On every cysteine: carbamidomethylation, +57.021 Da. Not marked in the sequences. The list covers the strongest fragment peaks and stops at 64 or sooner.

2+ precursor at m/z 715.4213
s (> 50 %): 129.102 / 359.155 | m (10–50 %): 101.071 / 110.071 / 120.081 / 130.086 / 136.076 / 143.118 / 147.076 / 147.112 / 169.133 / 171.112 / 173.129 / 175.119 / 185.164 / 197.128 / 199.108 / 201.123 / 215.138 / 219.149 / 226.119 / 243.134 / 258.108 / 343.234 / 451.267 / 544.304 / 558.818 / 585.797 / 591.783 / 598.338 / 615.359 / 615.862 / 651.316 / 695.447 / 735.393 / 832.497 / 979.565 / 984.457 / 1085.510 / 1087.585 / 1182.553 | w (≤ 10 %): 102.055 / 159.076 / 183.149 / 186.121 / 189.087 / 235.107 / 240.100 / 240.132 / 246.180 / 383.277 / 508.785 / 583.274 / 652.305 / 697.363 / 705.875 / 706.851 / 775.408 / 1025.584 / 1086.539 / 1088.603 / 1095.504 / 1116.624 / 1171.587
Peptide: TVLHFHPAIAPVK
Confidence: tentative, 50%
Other possibilities: TVLHFHPALAPVK (tentative, 50%)
Leucine and isoleucine cannot be told apart here.
Marked peaks, taking the likeliest candidate:
  110.071 imm. H
  120.081 imm. F
  129.102 y1-H2O+
  130.086 y1-NH3+
  147.112 y1+
  173.129 a2+
  201.123 b2+
  246.180 y2+
  343.234 y3+
  451.267 b4+
  508.785 b9++
  544.304 b10++
  558.818 y10++
  598.338 b5+
  615.359 y11++
  615.862 y11++ M+1
  695.447 y7+
  735.393 b6+
  832.497 y8+
  979.565 y9+
  1087.585 b10+
  1116.624 y10+

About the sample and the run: Proteins were cut into peptides with trypsin.